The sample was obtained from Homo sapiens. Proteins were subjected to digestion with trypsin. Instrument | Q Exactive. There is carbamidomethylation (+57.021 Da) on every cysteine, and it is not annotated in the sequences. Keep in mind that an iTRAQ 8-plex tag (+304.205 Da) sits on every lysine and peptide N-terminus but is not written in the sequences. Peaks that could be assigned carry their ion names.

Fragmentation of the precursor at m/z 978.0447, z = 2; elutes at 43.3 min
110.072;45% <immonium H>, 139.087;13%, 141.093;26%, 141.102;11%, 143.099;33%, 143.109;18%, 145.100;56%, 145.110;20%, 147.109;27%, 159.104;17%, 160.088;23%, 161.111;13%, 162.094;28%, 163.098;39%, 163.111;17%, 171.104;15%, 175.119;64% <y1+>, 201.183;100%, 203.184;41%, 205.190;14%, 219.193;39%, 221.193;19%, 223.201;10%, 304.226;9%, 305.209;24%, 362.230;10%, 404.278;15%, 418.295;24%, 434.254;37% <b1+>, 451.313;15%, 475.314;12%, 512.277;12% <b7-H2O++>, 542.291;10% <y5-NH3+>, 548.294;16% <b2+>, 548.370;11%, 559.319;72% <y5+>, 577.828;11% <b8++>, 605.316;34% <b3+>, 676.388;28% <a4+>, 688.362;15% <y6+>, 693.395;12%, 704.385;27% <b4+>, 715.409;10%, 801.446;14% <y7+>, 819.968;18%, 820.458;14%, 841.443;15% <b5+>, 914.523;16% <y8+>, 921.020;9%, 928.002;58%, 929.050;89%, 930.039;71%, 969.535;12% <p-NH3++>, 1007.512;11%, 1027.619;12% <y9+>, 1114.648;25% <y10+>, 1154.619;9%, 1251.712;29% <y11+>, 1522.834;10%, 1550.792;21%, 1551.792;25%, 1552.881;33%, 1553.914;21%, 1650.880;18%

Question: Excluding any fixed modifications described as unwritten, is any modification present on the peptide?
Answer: Negative.

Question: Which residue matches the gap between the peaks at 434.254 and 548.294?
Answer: The two peaks differ by 114.040; this matches asparagine (N), residue mass 114.043.

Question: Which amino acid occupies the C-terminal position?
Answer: The residue is arginine (R).

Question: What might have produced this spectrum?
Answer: ENGVHSLIIEPVTSR
P(correct): 99%

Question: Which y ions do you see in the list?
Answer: y1, y5, y6, y7, y8, y9, y10 and y11.

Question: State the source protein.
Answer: Palladin (PALLD, Q8WX93), residues 1187 to 1201.

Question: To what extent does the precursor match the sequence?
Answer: Taking 978.0468 as the calculated m/z, the error equals -2.1 ppm.